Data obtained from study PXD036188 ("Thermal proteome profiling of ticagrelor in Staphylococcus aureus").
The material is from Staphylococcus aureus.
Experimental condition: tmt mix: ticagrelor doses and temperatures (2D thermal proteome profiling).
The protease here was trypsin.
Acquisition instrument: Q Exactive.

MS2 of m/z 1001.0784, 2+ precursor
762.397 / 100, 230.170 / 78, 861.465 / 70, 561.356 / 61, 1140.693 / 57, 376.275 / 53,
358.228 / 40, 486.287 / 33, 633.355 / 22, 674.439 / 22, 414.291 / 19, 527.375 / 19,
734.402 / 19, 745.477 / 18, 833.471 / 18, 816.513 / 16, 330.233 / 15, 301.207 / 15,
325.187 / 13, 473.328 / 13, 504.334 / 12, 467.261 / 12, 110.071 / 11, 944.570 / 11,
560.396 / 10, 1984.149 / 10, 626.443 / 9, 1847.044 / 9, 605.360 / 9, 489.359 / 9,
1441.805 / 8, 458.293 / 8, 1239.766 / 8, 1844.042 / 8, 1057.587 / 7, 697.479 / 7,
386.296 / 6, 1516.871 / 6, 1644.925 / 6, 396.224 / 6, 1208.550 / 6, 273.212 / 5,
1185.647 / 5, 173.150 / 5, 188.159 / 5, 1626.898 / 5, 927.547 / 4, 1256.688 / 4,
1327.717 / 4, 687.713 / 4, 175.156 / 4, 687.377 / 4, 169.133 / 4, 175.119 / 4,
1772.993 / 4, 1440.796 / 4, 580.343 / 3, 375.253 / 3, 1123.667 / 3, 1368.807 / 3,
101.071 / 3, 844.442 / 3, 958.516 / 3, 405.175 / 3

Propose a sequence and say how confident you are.
[+229.1629]-QQFEVPVQAAIGQK[+229.1629]
Match confidence: 0.99

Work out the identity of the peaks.
ion	m/z
b4	762.397
cleaved tag	230.170
b5	861.465
y3	561.356
y9	1140.693
y1	376.275
b1	358.228
b2	486.287
b3	633.355
y4	674.439
a4	734.402
y5	745.477
a5	833.471
y6	816.513
a1	330.233
PVQ internal	325.187
y2	504.334
PVQAA internal	467.261
y7	944.570
a3	605.360
a2	458.293
y10	1239.766
b7	1057.587
PVQA internal	396.224
b8	1185.647
y13-NH3	1626.898
y7-NH3	927.547
b9	1256.688
b10	1327.717
b11	1440.796
PVQAAI internal	580.343
y9-NH3	1123.667
y11	1368.807
immonium Q	101.071
b5-NH3	844.442
b6	958.516
QFE internal	405.175

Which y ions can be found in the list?
y1, y2, y3, y4, y5, y6, y7, y9, y10 and y11.

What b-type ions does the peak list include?
b1, b2, b3, b4, b5, b6, b7, b8, b9, b10 and b11.